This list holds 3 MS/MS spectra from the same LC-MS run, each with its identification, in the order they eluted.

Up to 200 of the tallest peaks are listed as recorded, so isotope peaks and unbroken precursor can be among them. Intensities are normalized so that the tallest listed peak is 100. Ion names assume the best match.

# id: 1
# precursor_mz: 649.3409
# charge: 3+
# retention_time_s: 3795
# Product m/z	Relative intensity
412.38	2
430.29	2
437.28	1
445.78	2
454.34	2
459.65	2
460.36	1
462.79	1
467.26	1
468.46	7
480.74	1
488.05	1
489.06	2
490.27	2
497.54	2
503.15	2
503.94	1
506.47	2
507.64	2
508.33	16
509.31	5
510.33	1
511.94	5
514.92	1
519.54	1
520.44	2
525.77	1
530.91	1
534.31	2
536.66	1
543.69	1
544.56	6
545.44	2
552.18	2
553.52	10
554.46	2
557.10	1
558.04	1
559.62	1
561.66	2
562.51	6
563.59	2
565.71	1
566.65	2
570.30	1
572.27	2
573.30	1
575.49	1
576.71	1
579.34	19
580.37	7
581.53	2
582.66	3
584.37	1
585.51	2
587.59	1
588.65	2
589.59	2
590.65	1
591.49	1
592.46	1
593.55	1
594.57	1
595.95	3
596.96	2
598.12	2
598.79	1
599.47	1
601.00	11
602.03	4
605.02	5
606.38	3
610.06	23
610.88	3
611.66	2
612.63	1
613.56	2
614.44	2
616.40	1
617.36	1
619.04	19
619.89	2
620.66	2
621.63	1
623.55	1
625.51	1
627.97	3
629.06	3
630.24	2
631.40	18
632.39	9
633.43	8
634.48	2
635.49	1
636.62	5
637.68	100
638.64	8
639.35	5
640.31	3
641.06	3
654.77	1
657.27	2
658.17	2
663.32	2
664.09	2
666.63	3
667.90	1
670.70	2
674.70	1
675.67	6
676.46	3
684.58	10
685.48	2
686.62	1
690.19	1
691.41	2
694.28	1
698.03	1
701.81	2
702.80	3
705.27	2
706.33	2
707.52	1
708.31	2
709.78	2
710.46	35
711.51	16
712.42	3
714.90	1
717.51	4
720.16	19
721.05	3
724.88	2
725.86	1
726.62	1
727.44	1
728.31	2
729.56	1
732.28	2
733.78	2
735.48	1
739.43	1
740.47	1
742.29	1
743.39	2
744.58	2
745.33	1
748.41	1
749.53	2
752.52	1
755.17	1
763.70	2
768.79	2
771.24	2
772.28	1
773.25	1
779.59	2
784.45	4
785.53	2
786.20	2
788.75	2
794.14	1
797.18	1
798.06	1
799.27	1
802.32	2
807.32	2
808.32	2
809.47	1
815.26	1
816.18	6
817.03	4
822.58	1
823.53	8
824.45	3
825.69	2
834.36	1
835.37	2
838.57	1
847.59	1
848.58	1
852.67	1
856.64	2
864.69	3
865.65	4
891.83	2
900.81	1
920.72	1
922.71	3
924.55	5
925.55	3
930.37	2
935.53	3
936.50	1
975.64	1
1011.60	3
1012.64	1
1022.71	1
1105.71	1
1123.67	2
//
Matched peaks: 490.27 is y4-H2O | 508.33 is y4 | 509.31 is y4+i | 553.52 is b10-H2O^2 | 579.34 is y5 | 610.06 is b11-H2O^2 | 619.04 is b11^2 | 684.58 is b12^2 | 710.46 is y6 | 711.51 is y6+i | 720.16 is b13^2 | 823.53 is y7 | 824.45 is y7+i | 924.55 is y8 | 925.55 is y8+i | 935.53 is b8 | 936.50 is b8+i | 1011.60 is y9 | 1012.64 is y9+i
Plausible peptides:
* LESHLQNLSTLMAPTYK | very high
Mods: none
Calculated mass: 1944.9979 Da
Backbone bonds with an ion: 6 of 16
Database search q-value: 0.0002
From protein: Methylcytosine dioxygenase TET2 (TET2, Q6N021)
Stretches of unproven order: L1-L8, P14-K17

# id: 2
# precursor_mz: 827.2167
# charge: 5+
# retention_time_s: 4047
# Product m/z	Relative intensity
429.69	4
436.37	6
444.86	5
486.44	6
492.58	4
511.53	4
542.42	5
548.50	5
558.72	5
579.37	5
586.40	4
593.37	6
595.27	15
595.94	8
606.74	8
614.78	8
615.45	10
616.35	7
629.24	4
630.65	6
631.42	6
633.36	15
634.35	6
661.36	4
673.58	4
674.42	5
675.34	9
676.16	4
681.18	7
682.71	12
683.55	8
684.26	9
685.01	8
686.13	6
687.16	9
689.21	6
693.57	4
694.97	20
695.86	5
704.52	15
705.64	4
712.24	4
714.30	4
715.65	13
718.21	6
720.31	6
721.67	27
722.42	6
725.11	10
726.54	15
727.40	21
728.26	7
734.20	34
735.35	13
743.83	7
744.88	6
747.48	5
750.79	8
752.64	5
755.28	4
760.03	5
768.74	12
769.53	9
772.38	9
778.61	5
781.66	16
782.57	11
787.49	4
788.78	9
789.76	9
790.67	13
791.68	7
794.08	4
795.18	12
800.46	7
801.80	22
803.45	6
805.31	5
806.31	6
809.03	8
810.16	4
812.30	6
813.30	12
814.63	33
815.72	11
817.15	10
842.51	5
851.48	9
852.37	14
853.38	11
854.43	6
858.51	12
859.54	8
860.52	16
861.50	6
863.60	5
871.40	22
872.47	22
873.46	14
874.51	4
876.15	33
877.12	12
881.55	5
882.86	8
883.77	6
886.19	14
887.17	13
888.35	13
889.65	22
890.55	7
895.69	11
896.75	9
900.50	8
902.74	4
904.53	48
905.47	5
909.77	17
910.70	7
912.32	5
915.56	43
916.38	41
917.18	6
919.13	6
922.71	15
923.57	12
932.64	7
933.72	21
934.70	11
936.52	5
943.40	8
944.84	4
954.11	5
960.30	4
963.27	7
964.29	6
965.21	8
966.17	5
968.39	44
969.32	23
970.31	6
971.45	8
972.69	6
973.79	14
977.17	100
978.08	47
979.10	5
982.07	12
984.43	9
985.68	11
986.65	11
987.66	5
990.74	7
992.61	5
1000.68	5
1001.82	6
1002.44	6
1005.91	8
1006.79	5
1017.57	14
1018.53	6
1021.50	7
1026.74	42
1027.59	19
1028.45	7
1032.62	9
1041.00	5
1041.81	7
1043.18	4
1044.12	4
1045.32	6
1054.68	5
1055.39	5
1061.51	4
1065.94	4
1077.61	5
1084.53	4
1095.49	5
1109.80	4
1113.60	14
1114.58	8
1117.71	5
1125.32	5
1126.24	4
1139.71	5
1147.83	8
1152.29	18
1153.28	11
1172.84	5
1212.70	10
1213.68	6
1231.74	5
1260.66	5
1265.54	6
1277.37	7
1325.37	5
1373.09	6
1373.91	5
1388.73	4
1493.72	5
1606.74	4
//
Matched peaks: 704.52 is y12^2 | 734.20 is b13^2 | 790.67 is b14^2 | 860.52 is b8 | 861.50 is b8+i | 876.15 is y15^2 | 888.35 is y7 | 889.65 is y23^3 | 895.69 is b16^2 | 922.71 is y24^3 | 968.39 is y25^3 | 1017.57 is y8 | 1018.53 is y8+i | 1026.74 is y18^2 | 1260.66 is y11
Plausible peptides:
* EFGGKPEDEQLHVLPLYKVSDVDEFGSVEAQEEKKR | very high
Mods: none
Calculated mass: 4131.0437 Da
Backbone bonds with an ion: 12 of 35
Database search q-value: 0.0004
From protein: Methylcytosine dioxygenase TET2 (TET2, Q6N021)
Stretches of unproven order: E1-D8, E9-L11, P15-L16, Y17-K18, V19-D21, V22-E24, G26-V28, A30-R36

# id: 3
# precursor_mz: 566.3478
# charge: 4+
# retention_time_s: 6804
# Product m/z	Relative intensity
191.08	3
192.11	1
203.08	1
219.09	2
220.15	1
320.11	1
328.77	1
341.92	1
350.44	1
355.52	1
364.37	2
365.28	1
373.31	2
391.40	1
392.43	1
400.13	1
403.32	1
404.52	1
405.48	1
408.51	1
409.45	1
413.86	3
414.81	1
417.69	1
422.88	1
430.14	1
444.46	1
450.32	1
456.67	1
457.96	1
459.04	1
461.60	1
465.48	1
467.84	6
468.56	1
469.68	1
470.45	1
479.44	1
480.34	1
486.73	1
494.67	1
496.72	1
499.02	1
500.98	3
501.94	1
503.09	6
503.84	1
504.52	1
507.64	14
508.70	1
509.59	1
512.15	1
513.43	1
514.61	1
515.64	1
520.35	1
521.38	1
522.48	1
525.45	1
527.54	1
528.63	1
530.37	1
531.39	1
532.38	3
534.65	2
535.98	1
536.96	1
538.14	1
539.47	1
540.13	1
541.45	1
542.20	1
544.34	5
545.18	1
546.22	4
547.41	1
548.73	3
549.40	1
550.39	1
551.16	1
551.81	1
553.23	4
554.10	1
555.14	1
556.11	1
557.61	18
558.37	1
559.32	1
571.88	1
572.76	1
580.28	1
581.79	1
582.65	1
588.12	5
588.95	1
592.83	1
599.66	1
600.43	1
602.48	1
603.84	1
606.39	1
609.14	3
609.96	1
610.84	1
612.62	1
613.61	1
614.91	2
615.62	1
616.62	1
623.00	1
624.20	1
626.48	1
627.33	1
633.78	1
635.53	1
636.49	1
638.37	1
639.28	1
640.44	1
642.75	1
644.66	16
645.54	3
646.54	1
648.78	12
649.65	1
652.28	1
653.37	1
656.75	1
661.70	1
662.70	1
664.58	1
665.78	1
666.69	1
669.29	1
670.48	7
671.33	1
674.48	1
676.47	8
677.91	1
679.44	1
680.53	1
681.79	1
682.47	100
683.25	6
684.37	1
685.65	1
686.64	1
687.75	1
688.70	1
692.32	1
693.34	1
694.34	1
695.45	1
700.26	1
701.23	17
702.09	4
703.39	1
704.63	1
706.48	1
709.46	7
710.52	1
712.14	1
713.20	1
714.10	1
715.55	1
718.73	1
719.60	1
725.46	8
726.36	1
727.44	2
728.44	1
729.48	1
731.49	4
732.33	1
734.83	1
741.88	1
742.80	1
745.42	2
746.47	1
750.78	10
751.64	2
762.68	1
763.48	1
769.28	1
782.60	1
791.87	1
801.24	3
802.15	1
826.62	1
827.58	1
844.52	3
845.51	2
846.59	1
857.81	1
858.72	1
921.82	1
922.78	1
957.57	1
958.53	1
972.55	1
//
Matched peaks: 191.08 is a2 | 219.09 is b2 | 588.12 is y10^2 | 644.66 is y11^2 | 648.78 is y17^3 | 682.47 is y18^3 | 701.23 is y12^2 | 727.44 is y6-NH3 | 728.44 is y6-NH3+i | 745.42 is b7-H2O | 746.47 is b7-H2O+i | 750.78 is y13^2 | 801.24 is y14^2 | 844.52 is b8-H2O | 845.51 is b8-H2O+i
Plausible peptides:
* AFTTQLTVLLM[+15.9949]LVAKLSRLK | very high
Mods: oxidation on M11
Calculated mass: 2261.3545 Da
Backbone bonds with an ion: 7 of 19
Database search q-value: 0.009
Stretches of unproven order: A1-F2, T4-L6, M11-K20

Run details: The proteins had been digested by trypsin. MS instrument: LTQ Orbitrap Elite | fragmentation: CID. Low-resolution MS/MS; allow 0.5 m/z on fragment masses.